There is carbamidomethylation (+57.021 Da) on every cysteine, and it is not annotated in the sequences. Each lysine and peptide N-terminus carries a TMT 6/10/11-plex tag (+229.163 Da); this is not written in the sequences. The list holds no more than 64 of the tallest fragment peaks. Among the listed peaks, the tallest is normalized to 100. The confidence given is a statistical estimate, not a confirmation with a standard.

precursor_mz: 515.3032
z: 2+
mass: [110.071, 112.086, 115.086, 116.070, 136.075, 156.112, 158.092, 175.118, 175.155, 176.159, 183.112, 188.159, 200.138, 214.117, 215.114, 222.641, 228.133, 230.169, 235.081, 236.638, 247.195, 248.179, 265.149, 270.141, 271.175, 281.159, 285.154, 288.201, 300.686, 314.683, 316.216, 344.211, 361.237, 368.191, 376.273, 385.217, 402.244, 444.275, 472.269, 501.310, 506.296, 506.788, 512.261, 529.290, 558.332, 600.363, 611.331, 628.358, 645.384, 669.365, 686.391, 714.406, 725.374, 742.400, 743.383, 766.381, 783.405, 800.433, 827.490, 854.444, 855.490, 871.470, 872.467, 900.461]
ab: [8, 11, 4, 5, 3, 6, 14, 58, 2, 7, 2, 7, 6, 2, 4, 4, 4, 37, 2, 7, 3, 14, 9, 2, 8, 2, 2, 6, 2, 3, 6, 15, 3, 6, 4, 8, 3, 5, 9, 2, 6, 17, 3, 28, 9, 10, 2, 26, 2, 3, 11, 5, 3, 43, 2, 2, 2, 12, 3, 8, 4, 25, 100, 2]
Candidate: NQGVNLR, 0.99
Modified residues: only the fixed ones
Theoretical neutral mass: 1028.5930 Da
Mass error: -1.1 ppm
Share of listed intensity explained: 58%
Backbone bonds with an ion: 6 of 6
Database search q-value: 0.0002
Protein: small monomeric GTPase (NEMVEDRAFT_v1g158216, A7RG79)
Location: 198-204
Observed mass: 1028.592 Da
Order not shown by the fragments: none
Labelled peaks:
112.086	Imm-R-NH3
158.092	y1-NH3+
175.118	y1+
200.138	internal NL-CO
214.117	internal VN
228.133	internal NL
230.169	cleaved tag
271.175	y2-NH3+
285.154	internal QGV
288.201	y2+
316.216	a1+
344.211	b1+
385.217	y3-NH3+
402.244	y3+
444.275	a2+
472.269	b2+
501.310	y4+
506.296	prec-H2O++
506.788	prec-NH3++
512.261	b3-NH3+
529.290	b3+
558.332	y5+
600.363	a4+
611.331	b4-NH3+
628.358	b4+
669.365	y6-NH3+
686.391	y6+
714.406	a5+
725.374	b5-NH3+
742.400	b5+
827.490	a6+
855.490	b6+

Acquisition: Sampled organism(s): Nematostella vectensis. Sample conditions: material: decellularized mesoglea (extracellular matrix). The digestion used trypsin. Data were collected on Q Exactive.